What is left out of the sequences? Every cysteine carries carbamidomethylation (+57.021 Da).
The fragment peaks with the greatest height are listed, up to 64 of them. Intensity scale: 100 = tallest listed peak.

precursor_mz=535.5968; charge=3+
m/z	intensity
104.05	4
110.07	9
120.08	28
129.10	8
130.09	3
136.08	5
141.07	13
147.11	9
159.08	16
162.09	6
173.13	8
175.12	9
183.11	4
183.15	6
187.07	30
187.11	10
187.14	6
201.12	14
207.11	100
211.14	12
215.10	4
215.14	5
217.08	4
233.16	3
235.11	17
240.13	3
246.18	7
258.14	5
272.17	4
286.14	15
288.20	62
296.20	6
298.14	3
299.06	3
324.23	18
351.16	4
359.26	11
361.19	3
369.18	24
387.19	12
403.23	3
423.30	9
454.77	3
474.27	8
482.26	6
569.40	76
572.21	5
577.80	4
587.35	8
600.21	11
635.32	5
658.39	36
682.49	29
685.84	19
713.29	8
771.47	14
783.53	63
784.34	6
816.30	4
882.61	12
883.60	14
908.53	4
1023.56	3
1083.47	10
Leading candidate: SFTDMDHIAIADLR (high, 99%)
Calculated monoisotopic mass: 1603.7664 Da; Precursor error: +1.3 ppm; Explained intensity: 39%; Bonds covered: 12 of 13; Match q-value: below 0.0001; Measured neutral mass: 1603.769 Da
Assignments:
mz,ion
104.05,imm. M
110.07,imm. H
120.08,imm. F
175.12,y(1)
207.11,a(2)
235.11,b(2)
288.20,y(2)
403.23,y(3)
454.77,y(8)²⁺
474.27,y(4)
577.80,y(10)²⁺
587.35,y(5)
635.32,y(11)²⁺
658.39,y(6)
685.84,y(12)²⁺
771.47,y(7)
816.30,b(7)-H2O
908.53,y(8)
1023.56,y(9)

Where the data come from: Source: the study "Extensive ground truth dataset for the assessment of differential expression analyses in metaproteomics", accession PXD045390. Digest: trypsin. Note that the data were acquired on Orbitrap Exploris 480 with HCD fragmentation.